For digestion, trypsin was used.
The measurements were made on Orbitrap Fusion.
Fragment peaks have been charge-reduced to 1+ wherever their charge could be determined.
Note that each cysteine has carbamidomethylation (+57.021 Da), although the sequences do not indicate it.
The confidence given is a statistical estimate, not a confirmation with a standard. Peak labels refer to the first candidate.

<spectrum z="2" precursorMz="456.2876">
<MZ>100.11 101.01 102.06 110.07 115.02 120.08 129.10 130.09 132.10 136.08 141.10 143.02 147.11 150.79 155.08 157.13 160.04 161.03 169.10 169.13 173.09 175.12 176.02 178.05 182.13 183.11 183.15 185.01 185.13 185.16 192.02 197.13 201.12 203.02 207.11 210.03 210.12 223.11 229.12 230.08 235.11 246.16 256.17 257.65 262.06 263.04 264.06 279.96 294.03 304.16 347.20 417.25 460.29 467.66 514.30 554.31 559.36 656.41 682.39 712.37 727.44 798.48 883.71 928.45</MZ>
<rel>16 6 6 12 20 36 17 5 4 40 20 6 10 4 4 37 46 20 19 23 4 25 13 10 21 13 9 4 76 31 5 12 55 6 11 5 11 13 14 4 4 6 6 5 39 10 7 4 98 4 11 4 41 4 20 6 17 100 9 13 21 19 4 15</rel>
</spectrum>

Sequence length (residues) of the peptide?
9 residues.

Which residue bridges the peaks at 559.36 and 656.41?
gap=97.05; residue=proline (P); residue mass=97.05

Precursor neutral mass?
The expression (m/z − 1.00728) × 2 evaluates to 910.561 Da.

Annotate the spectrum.
- y1, 175.12
- y2, 246.16
- y3, 347.20
- y4, 460.29
- y5, 559.36
- y6, 656.41
- y7, 727.44
- y8, 798.48
- b2, 185.13
- b3, 256.17
- a2, 157.13

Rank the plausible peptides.
LAAPVLTAR
Confidence in the match: 99%

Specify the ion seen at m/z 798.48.
You are looking at y8 at m/z 798.48, which corresponds to the last 8 residues (AAPVLTAR), charge 1+.

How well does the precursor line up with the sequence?
From the calculated m/z, 456.2873, an error of +0.7 ppm follows.

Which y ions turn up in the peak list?
y1, y2, y3, y4, y5, y6, y7 and y8.

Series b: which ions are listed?
b2 and b3.